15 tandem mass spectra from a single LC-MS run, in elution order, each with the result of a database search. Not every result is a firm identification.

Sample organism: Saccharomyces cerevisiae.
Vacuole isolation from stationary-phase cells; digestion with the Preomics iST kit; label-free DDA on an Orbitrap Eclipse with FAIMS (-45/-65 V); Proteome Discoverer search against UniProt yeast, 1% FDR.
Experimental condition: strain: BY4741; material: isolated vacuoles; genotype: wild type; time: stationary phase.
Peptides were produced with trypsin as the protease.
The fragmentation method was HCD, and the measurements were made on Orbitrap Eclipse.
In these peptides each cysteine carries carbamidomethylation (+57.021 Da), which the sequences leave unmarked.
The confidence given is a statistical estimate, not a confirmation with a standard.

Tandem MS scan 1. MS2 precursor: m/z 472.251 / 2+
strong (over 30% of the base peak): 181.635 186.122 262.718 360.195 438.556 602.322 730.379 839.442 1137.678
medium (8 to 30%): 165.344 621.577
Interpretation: NVQEIANR
Chance of being right: 0.85
Could also be: none of these [0.15]
Fragment annotation: y3 at 360.195 | y5 at 602.322 | y6 at 730.379 | a2 at 186.122

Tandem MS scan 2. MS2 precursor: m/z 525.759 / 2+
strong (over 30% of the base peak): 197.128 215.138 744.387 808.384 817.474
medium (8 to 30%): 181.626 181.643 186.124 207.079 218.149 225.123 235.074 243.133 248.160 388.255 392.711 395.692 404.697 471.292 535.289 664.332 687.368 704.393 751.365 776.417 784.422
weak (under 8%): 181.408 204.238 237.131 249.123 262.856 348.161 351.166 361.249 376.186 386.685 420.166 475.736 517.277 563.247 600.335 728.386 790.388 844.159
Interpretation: EIGSEM[Oxidation]GIAK
Chance of being right: 0.99
Could also be: none close
Fragment annotation: y2 at 218.149 | y4 at 388.255 | y5 at 535.289 | y6 at 664.332 | y7 at 751.365 | y7^2 at 376.186 | y8 at 808.384 | y8^2 at 404.697 | b2 at 243.133 | y5-64 at 471.292 | y6-64 at 600.335 | y7-64 at 687.368 | y8-64 at 744.387 | y8-18^2 at 395.692 | b2-18 at 225.123 | a2 at 215.138

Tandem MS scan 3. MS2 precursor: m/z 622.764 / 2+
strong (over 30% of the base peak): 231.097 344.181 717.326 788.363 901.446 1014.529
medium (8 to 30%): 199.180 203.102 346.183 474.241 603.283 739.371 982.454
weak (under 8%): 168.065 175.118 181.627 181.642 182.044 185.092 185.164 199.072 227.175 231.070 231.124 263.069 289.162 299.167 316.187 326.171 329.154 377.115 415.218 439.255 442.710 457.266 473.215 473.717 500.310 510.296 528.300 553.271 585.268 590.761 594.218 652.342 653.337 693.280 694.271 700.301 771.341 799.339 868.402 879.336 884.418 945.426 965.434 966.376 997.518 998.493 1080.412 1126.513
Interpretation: DM[Oxidation]NESVTNYR
Chance of being right: 0.75
Could also be: none of these [0.25]
Fragment annotation: y1 at 175.118 | y4 at 553.271 | y5 at 652.342 | y6 at 739.371 | y8 at 982.454 | b2 at 263.069 | b3 at 377.115 | y8-17 at 965.434 | b2-64 at 199.072 | parent-64^2 at 590.761

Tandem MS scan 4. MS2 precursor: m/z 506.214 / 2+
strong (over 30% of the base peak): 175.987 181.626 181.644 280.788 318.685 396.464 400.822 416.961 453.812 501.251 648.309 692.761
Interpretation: M[Oxidation]SEFYYR
Chance of being right: 0.55
Could also be: none of these [0.45]
Fragment annotation: y3 at 501.251 | y4 at 648.309

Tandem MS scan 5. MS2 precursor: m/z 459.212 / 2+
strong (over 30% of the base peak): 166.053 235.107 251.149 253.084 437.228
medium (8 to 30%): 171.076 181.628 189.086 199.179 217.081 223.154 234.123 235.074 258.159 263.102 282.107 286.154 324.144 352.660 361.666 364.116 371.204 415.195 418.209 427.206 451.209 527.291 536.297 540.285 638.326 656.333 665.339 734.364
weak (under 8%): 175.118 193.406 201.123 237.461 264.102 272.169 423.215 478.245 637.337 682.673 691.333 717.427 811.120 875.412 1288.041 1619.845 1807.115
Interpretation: LHWVESM[Oxidation]
Chance of being right: 0.99
Could also be: none close
Fragment annotation: y1 at 166.053 | y2 at 253.084 | b2 at 251.149 | b3 at 437.228 | b4 at 536.297 | b5 at 665.339 | y2-64 at 189.086 | y2-18 at 235.074 | y3-18 at 364.116 | b6-18 at 734.364 | a2 at 223.154 | internal-ES at 217.081 | internal-WV-28 at 258.159 | internal-WV at 286.154 | internal-HW at 324.144 | internal-WVE at 415.195 | internal-HWV at 423.215

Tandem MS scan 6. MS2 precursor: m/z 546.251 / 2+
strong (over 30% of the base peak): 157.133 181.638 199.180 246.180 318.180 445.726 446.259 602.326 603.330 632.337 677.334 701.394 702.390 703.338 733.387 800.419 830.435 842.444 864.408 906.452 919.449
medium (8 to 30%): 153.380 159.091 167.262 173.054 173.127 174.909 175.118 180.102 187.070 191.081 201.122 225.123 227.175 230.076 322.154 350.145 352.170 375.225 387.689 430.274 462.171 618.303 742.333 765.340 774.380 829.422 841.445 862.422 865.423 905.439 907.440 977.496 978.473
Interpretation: DGGETWAEVK
Chance of being right: 0.99
Could also be: none close
Fragment annotation: y2 at 246.180 | y3 at 375.225 | y4 at 446.259 | y5 at 632.337 | y6 at 733.387 | y7 at 862.422 | y8 at 919.449 | b2 at 173.054 | b3 at 230.076 | immonium W at 159.091

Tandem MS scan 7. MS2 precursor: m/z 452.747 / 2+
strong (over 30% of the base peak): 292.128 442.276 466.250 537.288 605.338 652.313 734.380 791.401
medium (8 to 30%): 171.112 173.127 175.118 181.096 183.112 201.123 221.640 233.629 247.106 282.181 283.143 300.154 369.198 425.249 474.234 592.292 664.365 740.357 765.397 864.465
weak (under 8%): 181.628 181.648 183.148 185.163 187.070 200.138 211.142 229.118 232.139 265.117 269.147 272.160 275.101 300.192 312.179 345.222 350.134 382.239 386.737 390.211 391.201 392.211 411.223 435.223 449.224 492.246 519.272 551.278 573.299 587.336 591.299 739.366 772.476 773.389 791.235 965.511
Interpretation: LGEYPLGR
Chance of being right: 0.99
Could also be: none close
Fragment annotation: y1 at 175.118 | y2 at 232.139 | y3 at 345.222 | y4 at 442.276 | y4^2 at 221.640 | y5 at 605.338 | y6 at 734.380 | y7 at 791.401 | b2 at 171.112 | b3 at 300.154 | y4-17 at 425.249 | y7-18 at 773.389 | a3 at 272.160 | internal-PL-28 at 183.148 | internal-GE at 187.070 | internal-PL at 211.142 | internal-GEY at 350.134

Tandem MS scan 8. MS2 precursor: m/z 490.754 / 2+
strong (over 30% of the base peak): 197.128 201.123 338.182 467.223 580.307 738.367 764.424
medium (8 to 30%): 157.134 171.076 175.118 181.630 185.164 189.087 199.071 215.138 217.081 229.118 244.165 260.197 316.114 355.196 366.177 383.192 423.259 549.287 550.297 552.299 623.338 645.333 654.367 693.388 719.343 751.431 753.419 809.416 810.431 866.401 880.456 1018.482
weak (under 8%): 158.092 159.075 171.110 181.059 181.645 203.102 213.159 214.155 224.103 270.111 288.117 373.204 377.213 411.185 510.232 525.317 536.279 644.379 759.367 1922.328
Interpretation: ESAILEYR
Chance of being right: 0.99
Could also be: none close
Fragment annotation: y1 at 175.118 | y2 at 338.182 | y3 at 467.223 | y4 at 580.307 | y5 at 693.388 | y6 at 764.424 | b2 at 217.081 | b3 at 288.117 | y1-17 at 158.092 | b2-18 at 199.071 | b3-18 at 270.111 | b4-18 at 383.192 | a2 at 189.087

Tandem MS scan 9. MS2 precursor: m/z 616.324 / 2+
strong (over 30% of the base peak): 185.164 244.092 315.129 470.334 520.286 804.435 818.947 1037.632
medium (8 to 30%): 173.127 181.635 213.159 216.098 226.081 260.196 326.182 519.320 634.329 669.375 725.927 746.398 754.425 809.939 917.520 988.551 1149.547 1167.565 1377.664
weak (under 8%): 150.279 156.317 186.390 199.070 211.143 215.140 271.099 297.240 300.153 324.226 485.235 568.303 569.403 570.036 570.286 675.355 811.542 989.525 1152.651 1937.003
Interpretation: NEALGLNPPHGL
Chance of being right: 0.99
Could also be: none close
Fragment annotation: y3 at 326.182 | y5 at 520.286 | y6 at 634.329 | y8 at 804.435 | y9 at 917.520 | y10 at 988.551 | b2 at 244.092 | b3 at 315.129 | b5 at 485.235 | b2-18 at 226.081 | a2 at 216.098

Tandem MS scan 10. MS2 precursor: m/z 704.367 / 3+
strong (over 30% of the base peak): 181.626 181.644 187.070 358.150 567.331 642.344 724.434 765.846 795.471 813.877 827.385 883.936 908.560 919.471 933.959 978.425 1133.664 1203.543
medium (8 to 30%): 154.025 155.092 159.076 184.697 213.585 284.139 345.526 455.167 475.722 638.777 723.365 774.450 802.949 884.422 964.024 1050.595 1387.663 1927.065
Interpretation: GESYAGHYIPQIAHEIVVK
Chance of being right: 0.90
Could also be: none close
Fragment annotation: y6 at 724.434 | y7 at 795.471 | y8 at 908.560 | y10 at 1133.664 | y10^2 at 567.331 | y17^3 at 642.344 | b2 at 187.070 | b9 at 978.425 | b11 at 1203.543 | b13 at 1387.663 | b15^2 at 827.385 | b16^2 at 883.936 | a2 at 159.076 | internal-GHY at 358.150

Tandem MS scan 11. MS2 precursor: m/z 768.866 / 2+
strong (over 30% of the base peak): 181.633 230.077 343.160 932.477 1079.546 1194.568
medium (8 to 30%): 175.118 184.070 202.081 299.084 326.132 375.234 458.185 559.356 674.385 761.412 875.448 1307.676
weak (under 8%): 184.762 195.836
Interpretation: NDLDFGNSDAISLR
Chance of being right: 0.99
Could also be: none close
Fragment annotation: y1 at 175.118 | y3 at 375.234 | y5 at 559.356 | y6 at 674.385 | y7 at 761.412 | y8 at 875.448 | y9 at 932.477 | y10 at 1079.546 | y11 at 1194.568 | b2 at 230.077 | b3 at 343.160 | b4 at 458.185 | b3-17 at 326.132 | a2 at 202.081

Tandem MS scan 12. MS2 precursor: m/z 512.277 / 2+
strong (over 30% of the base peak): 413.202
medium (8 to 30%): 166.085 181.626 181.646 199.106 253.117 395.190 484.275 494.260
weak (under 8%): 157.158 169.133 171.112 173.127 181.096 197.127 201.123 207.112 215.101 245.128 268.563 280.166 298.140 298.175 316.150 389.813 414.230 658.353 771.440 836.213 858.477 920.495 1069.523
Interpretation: GKIDPFISF
Chance of being right: 0.98
Could also be: none close
Fragment annotation: y1 at 166.085 | y2 at 253.117 | b4 at 414.230 | b6 at 658.353 | b7 at 771.440 | b8 at 858.477 | b4-17^2 at 199.106 | b5-17 at 494.260

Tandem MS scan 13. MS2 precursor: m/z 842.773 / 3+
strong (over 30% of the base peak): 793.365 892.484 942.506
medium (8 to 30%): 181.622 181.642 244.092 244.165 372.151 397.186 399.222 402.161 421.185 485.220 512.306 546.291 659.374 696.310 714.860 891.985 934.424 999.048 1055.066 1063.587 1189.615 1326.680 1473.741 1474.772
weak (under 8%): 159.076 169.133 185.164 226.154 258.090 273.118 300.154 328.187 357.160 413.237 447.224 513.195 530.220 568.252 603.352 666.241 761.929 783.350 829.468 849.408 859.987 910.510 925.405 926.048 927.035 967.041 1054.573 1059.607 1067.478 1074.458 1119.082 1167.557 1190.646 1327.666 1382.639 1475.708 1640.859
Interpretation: SANEQITPVIFHNLIMDM[Oxidation]VLPK
Chance of being right: 0.95
Could also be: SANEQITPVIFHNLIM[Oxidation]DMVLPK [0.05]
The site of the modification is ambiguous.
Fragment annotation (first sequence): y2 at 244.165 | y5 at 603.352 | y7 at 849.408 | y10 at 1189.615 | y11 at 1326.680 | y12 at 1473.741 | y15^2 at 891.985 | y16^2 at 942.506 | y17^2 at 999.048 | b2 at 159.076 | b3 at 273.118 | b4 at 402.161 | b5 at 530.220 | y2-18 at 226.154 | y15-64^2 at 859.987 | y16-64^2 at 910.510 | y18-17^2 at 1054.573 | y19-17^2 at 1119.082 | b5-17 at 513.195 | internal-NEQ at 372.151 | y15^2+i at 892.484 | y18-17^2+i at 1055.066

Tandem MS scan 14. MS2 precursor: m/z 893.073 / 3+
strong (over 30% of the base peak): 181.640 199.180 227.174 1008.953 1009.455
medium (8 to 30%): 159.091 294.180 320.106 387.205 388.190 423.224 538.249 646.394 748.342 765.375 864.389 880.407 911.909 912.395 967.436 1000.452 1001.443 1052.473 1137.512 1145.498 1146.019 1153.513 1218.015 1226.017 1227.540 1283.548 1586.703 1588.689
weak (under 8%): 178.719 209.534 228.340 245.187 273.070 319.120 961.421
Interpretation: LLCWSPPHVDN[Deamidated]GFWSDNIDEFK
Chance of being right: 0.50
Could also be: none of these [0.50]
Fragment annotation: y2 at 294.180 | y3 at 423.224 | y4 at 538.249 | y6 at 765.375 | y7 at 880.407 | y8 at 967.436 | y9 at 1153.513 | y15^2 at 912.395 | y17^2 at 1009.455 | y20^2 at 1226.017 | b2 at 227.174 | b3 at 387.205 | y6-17 at 748.342 | y10-17 at 1283.548 | a2 at 199.180 | immonium W at 159.091

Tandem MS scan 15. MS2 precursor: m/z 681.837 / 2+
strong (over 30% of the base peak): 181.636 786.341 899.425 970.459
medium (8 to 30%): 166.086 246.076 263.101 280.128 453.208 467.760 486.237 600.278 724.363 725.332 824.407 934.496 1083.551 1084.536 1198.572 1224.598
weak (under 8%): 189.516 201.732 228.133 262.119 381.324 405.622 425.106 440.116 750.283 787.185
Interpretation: DLSHFGEIALNF
Chance of being right: 0.99
Could also be: none close
Fragment annotation: y1 at 166.086 | y2 at 280.128 | b4 at 453.208 | b5 at 600.278 | b7 at 786.341 | b8 at 899.425 | b9 at 970.459 | b10 at 1083.551 | y2-18 at 262.119 | y2-17 at 263.101 | internal-LN at 228.133